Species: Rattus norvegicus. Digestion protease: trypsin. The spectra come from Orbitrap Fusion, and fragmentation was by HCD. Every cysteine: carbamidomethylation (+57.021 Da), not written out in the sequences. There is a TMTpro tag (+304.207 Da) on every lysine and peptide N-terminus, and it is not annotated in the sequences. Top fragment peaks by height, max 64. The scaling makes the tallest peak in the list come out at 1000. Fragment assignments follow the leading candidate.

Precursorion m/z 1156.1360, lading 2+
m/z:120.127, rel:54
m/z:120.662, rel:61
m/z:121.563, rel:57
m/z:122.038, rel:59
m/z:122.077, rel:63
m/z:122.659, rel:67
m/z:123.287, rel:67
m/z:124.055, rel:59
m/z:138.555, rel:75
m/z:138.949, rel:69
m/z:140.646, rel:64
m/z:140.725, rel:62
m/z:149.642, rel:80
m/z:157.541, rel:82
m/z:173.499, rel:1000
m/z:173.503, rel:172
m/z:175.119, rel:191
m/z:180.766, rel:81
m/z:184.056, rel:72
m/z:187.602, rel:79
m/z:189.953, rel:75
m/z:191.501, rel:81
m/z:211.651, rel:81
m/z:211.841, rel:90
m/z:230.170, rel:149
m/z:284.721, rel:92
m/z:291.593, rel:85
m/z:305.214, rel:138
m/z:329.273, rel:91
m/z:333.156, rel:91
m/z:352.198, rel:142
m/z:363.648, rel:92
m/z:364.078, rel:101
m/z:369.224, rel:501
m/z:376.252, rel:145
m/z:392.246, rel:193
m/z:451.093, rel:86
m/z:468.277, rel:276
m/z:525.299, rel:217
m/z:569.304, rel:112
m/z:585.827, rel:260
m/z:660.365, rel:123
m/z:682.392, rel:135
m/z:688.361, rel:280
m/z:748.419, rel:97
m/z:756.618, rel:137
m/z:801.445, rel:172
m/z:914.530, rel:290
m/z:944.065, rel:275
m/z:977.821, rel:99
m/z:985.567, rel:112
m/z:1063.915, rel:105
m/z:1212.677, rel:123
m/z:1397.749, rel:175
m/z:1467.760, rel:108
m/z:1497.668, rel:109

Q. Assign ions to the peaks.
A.
  175.119 y1
  369.224 y3
  569.304 y5
  682.392 y6
  1212.677 y11
  1397.749 y13
  468.277 b1
  525.299 b2
  688.361 b3
  801.445 b4
  914.530 b5
  985.567 b6
  352.198 y3-NH3
  660.365 a3
  333.156 int NAF
  305.214 cleaved tag

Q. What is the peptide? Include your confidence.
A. YGYLLANAFVNVLAEPPR (very strong)